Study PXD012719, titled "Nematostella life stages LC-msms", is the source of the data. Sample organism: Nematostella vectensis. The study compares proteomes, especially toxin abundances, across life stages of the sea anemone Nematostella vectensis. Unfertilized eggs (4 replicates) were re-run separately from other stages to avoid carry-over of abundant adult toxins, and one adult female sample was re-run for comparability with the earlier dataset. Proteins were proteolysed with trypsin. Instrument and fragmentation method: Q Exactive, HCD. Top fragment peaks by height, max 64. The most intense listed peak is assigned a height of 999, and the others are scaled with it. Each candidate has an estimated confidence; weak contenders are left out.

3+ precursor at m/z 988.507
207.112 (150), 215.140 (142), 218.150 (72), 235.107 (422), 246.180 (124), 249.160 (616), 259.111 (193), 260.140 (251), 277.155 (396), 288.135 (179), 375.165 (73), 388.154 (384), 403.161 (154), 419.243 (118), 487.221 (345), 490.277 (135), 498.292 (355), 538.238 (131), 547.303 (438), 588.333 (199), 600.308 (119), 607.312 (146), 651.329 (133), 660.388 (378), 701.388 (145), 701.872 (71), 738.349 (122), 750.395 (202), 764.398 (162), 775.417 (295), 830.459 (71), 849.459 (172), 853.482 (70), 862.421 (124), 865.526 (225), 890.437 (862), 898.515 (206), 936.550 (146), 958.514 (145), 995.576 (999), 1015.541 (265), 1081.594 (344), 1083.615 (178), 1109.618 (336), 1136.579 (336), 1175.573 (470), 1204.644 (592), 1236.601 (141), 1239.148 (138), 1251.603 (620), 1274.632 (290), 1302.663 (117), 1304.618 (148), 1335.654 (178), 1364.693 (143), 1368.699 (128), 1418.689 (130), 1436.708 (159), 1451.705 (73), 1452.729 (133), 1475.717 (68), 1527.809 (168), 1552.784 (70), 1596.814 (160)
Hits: no reliable match